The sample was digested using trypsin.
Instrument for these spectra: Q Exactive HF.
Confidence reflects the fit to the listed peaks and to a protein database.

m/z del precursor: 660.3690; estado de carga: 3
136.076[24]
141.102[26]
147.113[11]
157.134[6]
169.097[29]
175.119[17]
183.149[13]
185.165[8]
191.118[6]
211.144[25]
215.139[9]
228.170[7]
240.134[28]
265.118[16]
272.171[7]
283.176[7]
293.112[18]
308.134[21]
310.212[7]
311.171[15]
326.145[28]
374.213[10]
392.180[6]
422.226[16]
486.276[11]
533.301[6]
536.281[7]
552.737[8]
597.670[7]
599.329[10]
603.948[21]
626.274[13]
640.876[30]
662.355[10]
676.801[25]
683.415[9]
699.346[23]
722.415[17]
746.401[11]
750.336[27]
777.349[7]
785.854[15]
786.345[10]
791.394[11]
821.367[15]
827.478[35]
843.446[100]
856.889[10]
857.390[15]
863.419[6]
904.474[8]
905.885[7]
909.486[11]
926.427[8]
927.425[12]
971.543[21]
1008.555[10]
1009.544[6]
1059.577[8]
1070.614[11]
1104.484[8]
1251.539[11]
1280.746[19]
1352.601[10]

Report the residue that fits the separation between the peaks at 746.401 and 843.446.
A difference of 97.045 is observed; it matches proline (P), residue mass 97.053.

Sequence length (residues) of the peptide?
A total of 17 residues.

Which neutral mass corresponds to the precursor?
It comes to 1978.085 Da, via (m/z − 1.00728) × 3.

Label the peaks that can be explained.
* 175.119 = y1
* 272.171 = y2
* 599.329 = y5
* 746.401 = y6
* 843.446 = y7
* 422.226 = y7++
* 971.543 = y8
* 486.276 = y8++
* 1070.614 = y9
* 1280.746 = y11
* 640.876 = y11++
* 722.415 = y12++
* 827.478 = y14++
* 597.670 = y15+++
* 326.145 = b3
* 536.281 = b5
* 699.346 = b6
* 909.486 = b8
* 1008.555 = b9
* 308.134 = b3-H2O
* 183.149 = PL-CO internal
* 211.144 = PL internal
* 228.170 = VK internal
* 310.212 = PLV internal
* 311.171 = NVP internal
* 683.415 = PLYPLV internal
* 136.076 = imm. Y

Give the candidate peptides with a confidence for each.
TSHPLYPLVKPFNNVPR, firm, 99%